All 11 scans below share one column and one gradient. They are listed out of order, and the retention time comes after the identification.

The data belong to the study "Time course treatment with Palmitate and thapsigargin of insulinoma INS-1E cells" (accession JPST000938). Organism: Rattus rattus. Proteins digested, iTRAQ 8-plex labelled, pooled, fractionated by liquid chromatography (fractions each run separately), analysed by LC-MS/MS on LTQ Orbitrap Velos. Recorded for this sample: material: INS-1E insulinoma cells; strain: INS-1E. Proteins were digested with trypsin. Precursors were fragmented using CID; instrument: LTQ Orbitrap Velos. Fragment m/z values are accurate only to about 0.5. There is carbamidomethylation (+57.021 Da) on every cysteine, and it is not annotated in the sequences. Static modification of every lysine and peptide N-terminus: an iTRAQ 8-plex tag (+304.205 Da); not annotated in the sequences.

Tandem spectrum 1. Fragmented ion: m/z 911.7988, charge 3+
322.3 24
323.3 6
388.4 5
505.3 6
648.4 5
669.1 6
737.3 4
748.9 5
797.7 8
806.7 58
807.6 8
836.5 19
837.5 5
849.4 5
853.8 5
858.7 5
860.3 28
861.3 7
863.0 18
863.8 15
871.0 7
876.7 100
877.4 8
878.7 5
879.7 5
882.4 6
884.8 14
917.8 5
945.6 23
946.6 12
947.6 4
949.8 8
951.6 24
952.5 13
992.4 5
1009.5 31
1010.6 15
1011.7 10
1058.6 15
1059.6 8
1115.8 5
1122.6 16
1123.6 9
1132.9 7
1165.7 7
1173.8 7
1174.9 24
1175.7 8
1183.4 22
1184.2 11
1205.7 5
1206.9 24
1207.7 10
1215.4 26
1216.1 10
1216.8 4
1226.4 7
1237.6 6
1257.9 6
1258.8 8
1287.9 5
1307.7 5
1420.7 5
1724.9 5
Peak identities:
  322.3 y2 +FR
  1009.5 y8
  1122.6 y9 +I
  1237.6 y10 +D
  949.8 y13²⁺ +DLK
  836.5 b5
  951.6 b6 +D
  748.9 b8²⁺ +LK
  806.7 b9²⁺ +D
  1724.9 b10 +I
  863.0 b10²⁺
  1206.9 b16²⁺
  797.7 b9-H2O²⁺
  837.5 b5 13C
  952.5 b6 13C
  1010.6 y8 13C
  1123.6 y9 13C
Peptide matches:
- TVSEDDLKDIPAEQM[+15.9949]DFR, 0.99
Retention time: 46.3 min

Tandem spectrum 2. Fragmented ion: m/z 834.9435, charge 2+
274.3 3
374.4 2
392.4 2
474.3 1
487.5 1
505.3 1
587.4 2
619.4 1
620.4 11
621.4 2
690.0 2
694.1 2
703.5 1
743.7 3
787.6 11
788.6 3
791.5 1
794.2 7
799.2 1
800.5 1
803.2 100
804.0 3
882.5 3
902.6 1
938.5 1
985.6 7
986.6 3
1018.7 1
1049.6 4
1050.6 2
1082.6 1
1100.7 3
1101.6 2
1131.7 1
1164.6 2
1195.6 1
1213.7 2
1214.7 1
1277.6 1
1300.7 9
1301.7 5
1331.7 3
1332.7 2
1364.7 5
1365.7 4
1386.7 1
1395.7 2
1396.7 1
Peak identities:
  274.3 y2 +VR
  474.3 y4 +AE
  587.4 y5 +I
  787.6 y7 +SI
  1049.6 y9 +M[+15.9949]D
  620.4 b3 +SLD
  882.5 b5 +M[+15.9949]D
  1082.6 b7 +SI
  1395.7 b10 +IAE
  621.4 b3 13C
  788.6 y7 13C
  1050.6 y9 13C
  1396.7 b10 13C
Peptide matches:
- SLDM[+15.9949]DSIIAEVR, 0.99
Retention time: 48.8 min

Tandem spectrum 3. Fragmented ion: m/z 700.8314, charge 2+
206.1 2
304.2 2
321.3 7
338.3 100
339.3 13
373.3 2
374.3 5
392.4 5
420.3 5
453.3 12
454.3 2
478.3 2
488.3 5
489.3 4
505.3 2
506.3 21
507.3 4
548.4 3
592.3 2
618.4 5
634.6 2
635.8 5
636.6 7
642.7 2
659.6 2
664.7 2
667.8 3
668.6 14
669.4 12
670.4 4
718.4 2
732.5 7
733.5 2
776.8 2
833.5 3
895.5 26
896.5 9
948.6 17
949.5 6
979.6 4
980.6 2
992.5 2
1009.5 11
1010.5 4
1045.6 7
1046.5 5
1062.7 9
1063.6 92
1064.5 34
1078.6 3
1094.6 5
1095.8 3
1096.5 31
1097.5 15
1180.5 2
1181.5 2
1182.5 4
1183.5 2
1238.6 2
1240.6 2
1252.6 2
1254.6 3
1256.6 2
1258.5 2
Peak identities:
  338.3 y2 +YR
  453.3 y3 +D
  669.4 y5 +TD
  895.5 y7 +PE
  1009.5 y8 +N
  505.3 y8²⁺
  392.4 b1 +S
  506.3 b2 +N
  732.5 b4 +PE
  833.5 b5 +T
  948.6 b6 +D
  1063.6 b7 +D
  321.3 y2-NH3
  992.5 y8-NH3
  488.3 b2-H2O
  1045.6 b7-H2O
  478.3 a2
  454.3 y3 13C
  507.3 b2 13C
  670.4 y5 13C
  733.5 b4 13C
  896.5 y7 13C
  949.5 b6 13C
  1010.5 y8 13C
  1064.5 b7 13C
Peptide matches:
- SNPETDDYR, 0.99
Retention time: 12.9 min

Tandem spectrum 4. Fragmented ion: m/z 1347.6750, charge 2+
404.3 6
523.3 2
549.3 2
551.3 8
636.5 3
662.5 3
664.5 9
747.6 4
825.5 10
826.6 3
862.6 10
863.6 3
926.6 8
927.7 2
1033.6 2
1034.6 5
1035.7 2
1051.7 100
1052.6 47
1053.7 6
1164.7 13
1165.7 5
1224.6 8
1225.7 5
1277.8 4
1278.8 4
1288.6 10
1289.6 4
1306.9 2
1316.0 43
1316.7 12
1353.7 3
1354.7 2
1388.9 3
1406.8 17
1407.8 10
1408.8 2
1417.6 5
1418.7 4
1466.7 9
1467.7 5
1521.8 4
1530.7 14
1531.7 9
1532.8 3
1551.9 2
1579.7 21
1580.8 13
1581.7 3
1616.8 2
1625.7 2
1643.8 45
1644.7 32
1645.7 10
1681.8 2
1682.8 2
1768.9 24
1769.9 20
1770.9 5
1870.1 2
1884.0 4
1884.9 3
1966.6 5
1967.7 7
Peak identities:
  549.3 y4
  662.5 y5 +L
  825.5 y6 +Y
  1051.7 y8 +PE
  1164.7 y9 +I
  1277.8 y10 +L
  1406.8 y11 +E
  1521.8 y12 +D
  1681.8 y13 +C
  1768.9 y14 +S
  1884.0 y15 +D
  404.3 b1 +V
  551.3 b2 +F
  664.5 b3 +I
  926.6 b5 +M[+15.9949]D
  1288.6 b8 +SCD
  1417.6 b9 +E
  1530.7 b10 +L
  1643.8 b11 +I
  1033.6 y8-H2O
  1034.6 y8-NH3
  1388.9 y11-H2O
  1625.7 b11-H2O
  523.3 a2
  636.5 a3
  826.6 y6 13C
  927.7 b5 13C
  1035.7 y8-NH3 13C
  1052.6 y8 13C
  1165.7 y9 13C
  1278.8 y10 13C
  1289.6 b8 13C
  1407.8 y11 13C
  1418.7 b9 13C
  1531.7 b10 13C
  1644.7 b11 13C
  1682.8 y13 13C
  1769.9 y14 13C
  1884.9 y15 13C
Peptide matches:
- VFIM[+15.9949]DSCDELIPEYLNFIR, 0.99
Retention time: 67.3 min

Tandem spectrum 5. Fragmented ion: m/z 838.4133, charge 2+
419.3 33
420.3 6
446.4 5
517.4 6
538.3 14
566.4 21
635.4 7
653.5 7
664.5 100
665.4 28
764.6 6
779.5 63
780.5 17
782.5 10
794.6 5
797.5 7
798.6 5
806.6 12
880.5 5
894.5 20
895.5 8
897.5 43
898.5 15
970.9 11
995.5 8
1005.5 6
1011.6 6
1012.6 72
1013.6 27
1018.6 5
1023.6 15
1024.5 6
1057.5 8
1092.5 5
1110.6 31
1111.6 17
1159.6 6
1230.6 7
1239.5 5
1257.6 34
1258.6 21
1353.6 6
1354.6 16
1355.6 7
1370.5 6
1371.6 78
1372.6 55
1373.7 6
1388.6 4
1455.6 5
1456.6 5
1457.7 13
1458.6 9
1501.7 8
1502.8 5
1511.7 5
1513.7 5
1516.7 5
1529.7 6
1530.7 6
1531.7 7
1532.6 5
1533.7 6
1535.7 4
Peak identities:
  446.4 y4
  517.4 y5 +A
  664.5 y6 +F
  779.5 y7 +D
  894.5 y8 +D
  1023.6 y9 +E
  1110.6 y10 +S
  1257.6 y11 +F
  419.3 b1 +N
  566.4 b2 +F
  653.5 b3 +S
  782.5 b4 +E
  897.5 b5 +D
  1012.6 b6 +D
  1159.6 b7 +F
  1230.6 b8 +A
  1388.6 b10 +SA
  1501.7 b11 +L
  1005.5 y9-H2O
  1092.5 y10-H2O
  635.4 b3-H2O
  764.6 b4-H2O
  880.5 b5-NH3
  995.5 b6-NH3
  538.3 a2
  420.3 b1 13C
  665.4 y6 13C
  780.5 y7 13C
  895.5 y8 13C
  898.5 b5 13C
  1013.6 b6 13C
  1024.5 y9 13C
  1111.6 y10 13C
  1258.6 y11 13C
  1502.8 b11 13C
Peptide matches:
- NFSEDDFASALR, 0.99
Retention time: 50.5 min

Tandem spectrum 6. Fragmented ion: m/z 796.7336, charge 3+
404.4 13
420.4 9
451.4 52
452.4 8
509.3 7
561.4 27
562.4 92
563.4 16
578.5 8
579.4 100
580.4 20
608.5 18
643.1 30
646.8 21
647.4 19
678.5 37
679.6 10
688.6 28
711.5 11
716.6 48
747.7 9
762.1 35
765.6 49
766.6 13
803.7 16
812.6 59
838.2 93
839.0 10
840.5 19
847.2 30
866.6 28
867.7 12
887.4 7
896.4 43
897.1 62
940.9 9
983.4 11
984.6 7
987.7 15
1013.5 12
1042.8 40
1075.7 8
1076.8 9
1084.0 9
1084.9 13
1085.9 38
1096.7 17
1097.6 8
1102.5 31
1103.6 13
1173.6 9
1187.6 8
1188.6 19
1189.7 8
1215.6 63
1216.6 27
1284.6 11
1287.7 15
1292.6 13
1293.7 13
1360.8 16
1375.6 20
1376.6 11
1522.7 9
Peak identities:
  451.4 y1 +K
  579.4 y2 +Q
  678.5 y3 +V
  765.6 y4 +S
  866.6 y5 +T
  1013.5 y6 +F
  1173.6 y7 +C
  420.4 b1 +D
  711.5 b4 +AGY
  840.5 b5 +E
  987.7 b6 +F
  1102.5 b7 +D
  1215.6 b8 +I
  608.5 b8²⁺
  1375.6 b9 +C
  688.6 b9²⁺
  1522.7 b10 +F
  762.1 b10²⁺
  812.6 b11²⁺ +T
  561.4 y2-H2O
  562.4 y2-NH3
  578.5 y7-H2O²⁺
  896.4 b13-H2O²⁺
  452.4 y1 13C
  563.4 y2-NH3 13C
  580.4 y2 13C
  679.6 y3 13C
  766.6 y4 13C
  867.7 y5 13C
  1103.6 b7 13C
  1216.6 b8 13C
  1376.6 b9 13C
Peptide matches:
- DAGYEFDICFTSVQK, 0.99
Retention time: 55.2 min

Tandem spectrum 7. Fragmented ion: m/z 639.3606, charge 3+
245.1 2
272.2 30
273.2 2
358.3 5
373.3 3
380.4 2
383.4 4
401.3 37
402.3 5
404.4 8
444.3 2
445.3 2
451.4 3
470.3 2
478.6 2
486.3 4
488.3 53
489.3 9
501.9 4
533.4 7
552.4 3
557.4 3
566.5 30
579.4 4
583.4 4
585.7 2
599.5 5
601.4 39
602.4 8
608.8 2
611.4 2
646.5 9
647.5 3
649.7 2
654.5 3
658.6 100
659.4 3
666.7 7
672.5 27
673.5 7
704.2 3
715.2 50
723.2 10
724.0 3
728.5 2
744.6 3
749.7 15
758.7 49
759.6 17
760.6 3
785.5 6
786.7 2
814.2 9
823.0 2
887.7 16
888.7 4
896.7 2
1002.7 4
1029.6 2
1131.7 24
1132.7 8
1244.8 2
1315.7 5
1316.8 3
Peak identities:
  272.2 y2 +PR
  401.3 y3 +E
  488.3 y4 +S
  601.4 y5 +L
  672.5 y6 +A
  785.5 y7 +L
  1029.6 y9 +DE
  579.4 y10²⁺ +Q
  404.4 b1 +V
  533.4 b2 +E
  646.5 b3 +L
  887.7 b5 +LQ
  1002.7 b6 +D
  1131.7 b7 +E
  566.5 b7²⁺
  1244.8 b8 +L
  1315.7 b9 +A
  658.6 b9²⁺
  715.2 b10²⁺ +L
  758.7 b11²⁺ +S
  470.3 y4-H2O
  583.4 y5-H2O
  654.5 y6-H2O
  557.4 b7-H2O²⁺
  749.7 b11-H2O²⁺
  814.2 b12-H2O²⁺
  402.3 y3 13C
  489.3 y4 13C
  602.4 y5 13C
  647.5 b3 13C
  673.5 y6 13C
  786.7 y7 13C
  888.7 b5 13C
  1132.7 b7 13C
  1316.8 b9 13C
Peptide matches:
- VELLQDELALSEPR, 0.99
Retention time: 61.4 min

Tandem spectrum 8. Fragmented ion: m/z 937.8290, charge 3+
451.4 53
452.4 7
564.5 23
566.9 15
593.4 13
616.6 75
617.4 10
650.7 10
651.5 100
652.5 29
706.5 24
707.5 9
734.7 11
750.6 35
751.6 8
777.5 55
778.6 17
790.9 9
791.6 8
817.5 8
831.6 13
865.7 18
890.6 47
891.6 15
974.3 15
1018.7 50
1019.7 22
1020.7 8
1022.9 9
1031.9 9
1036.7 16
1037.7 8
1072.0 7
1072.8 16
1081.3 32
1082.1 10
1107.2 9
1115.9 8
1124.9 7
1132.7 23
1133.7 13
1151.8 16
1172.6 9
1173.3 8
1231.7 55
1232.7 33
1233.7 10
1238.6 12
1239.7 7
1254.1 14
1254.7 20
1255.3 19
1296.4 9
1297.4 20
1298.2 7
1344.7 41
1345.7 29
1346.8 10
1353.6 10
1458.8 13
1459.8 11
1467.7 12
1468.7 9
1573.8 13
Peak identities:
  451.4 y1 +K
  564.5 y2 +L
  651.5 y3 +S
  750.6 y4 +V
  865.7 y5 +D
  1036.7 y7 +NG
  1151.8 y8 +D
  1238.6 y9 +S
  1353.6 y10 +D
  1467.7 y11 +N
  734.7 y11²⁺
  790.9 y12²⁺ +L
  593.4 b2 +CQ
  706.5 b3 +L
  777.5 b4 +A
  890.6 b5 +L
  1018.7 b6 +Q
  1132.7 b7 +N
  1231.7 b8 +V
  616.6 b8²⁺
  1344.7 b9 +L
  1458.8 b10 +N
  1573.8 b11 +D
  974.3 b15²⁺
  1031.9 b16²⁺ +D
  1081.3 b17²⁺ +V
  1124.9 b18²⁺ +S
  1072.0 b17-H2O²⁺
  452.4 y1 13C
  652.5 y3 13C
  707.5 b3 13C
  751.6 y4 13C
  778.6 b4 13C
  891.6 b5 13C
  1037.7 y7 13C
  1232.7 b8 13C
  1239.7 y9 13C
  1345.7 b9 13C
  1459.8 b10 13C
  1468.7 y11 13C
Peptide matches:
- CQLALQNVLNDSDNGDVSLK, 0.99
Retention time: 54.2 min

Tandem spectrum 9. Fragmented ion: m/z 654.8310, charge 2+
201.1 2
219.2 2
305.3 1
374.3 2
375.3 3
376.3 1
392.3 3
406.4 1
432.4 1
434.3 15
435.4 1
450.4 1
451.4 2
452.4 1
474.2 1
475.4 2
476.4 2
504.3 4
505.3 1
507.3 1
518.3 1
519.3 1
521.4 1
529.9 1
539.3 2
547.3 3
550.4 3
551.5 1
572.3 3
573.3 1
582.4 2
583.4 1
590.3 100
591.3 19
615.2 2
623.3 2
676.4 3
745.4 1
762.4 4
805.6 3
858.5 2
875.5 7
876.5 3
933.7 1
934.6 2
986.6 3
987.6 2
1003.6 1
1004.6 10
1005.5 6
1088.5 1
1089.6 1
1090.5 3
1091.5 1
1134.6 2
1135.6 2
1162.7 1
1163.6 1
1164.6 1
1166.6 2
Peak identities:
  375.3 y3 +AER
  504.3 y4 +E
  762.4 y6 +EE
  875.5 y7 +I
  434.3 b1 +E
  547.3 b2 +I
  676.4 b3 +E
  805.6 b4 +E
  934.6 b5 +E
  1134.6 b7 +AE
  376.3 y3 13C
  435.4 b1 13C
  505.3 y4 13C
  876.5 y7 13C
  1135.6 b7 13C
Peptide matches:
- EIEEEAER, 0.99
Retention time: 24.7 min

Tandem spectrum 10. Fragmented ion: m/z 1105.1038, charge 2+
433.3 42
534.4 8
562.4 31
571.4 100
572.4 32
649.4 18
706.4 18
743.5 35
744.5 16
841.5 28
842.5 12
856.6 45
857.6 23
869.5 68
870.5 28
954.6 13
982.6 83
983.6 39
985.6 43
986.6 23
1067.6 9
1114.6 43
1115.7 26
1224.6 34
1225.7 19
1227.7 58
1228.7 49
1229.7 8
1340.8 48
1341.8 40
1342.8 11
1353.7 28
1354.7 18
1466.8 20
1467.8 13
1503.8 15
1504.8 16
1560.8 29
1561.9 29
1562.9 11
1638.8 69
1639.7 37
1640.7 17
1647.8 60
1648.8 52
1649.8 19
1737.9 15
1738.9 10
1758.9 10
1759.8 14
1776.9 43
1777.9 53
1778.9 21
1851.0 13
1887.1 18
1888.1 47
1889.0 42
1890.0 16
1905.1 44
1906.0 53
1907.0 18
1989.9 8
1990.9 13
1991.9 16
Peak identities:
  571.4 y5
  743.5 y7 +GD
  856.6 y8 +I
  985.6 y9 +E
  1114.6 y10 +E
  1227.7 y11 +I
  1340.8 y12 +L
  1503.8 y13 +Y
  1560.8 y14 +G
  1647.8 y15 +S
  1776.9 y16 +E
  433.3 b1 +Q
  562.4 b2 +E
  649.4 b3 +S
  706.4 b4 +G
  869.5 b5 +Y
  982.6 b6 +L
  1224.6 b8 +IE
  1353.7 b9 +E
  1466.8 b10 +I
  1638.8 b12 +GD
  1737.9 b13 +V
  1851.0 b14 +L
  1758.9 y16-H2O
  1759.8 y16-NH3
  534.4 a2
  841.5 a5
  954.6 a6
  1067.6 a7
  572.4 y5 13C
  744.5 y7 13C
  857.6 y8 13C
  870.5 b5 13C
  983.6 b6 13C
  986.6 y9 13C
  1115.7 y10 13C
  1225.7 b8 13C
  1228.7 y11 13C
  1341.8 y12 13C
  1354.7 b9 13C
  1467.8 b10 13C
  1504.8 y13 13C
  1561.9 y14 13C
  1639.7 b12 13C
  1648.8 y15 13C
  1738.9 b13 13C
  1777.9 y16 13C
Peptide matches:
- QESGYLIEEIGDVLLAR, 0.99
Retention time: 71.6 min

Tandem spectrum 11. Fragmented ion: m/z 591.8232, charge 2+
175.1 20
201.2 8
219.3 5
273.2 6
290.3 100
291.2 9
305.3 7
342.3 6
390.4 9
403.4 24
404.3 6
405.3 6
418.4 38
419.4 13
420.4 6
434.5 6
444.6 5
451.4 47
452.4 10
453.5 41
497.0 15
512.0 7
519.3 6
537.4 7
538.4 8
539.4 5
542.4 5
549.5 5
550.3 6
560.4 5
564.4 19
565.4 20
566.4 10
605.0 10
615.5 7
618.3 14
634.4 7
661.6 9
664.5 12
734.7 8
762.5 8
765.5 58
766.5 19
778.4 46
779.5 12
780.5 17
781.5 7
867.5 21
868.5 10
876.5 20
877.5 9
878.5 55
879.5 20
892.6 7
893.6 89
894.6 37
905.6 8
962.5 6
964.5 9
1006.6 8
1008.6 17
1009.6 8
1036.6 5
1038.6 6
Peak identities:
  175.1 y1 +R
  290.3 y2 +D
  405.3 y3 +D
  519.3 y4 +N
  618.3 y5 +V
  765.5 y6 +F
  418.4 b1 +I
  565.4 b2 +F
  664.5 b3 +V
  893.6 b5 +ND
  1008.6 b6 +D
  273.2 y2-NH3
  876.5 b5-NH3
  390.4 a1
  537.4 a2
  419.4 b1 13C
  766.5 y6 13C
  877.5 b5-NH3 13C
  894.6 b5 13C
  1009.6 b6 13C
Peptide matches:
- IFVNDDR, 0.99
Retention time: 40.5 min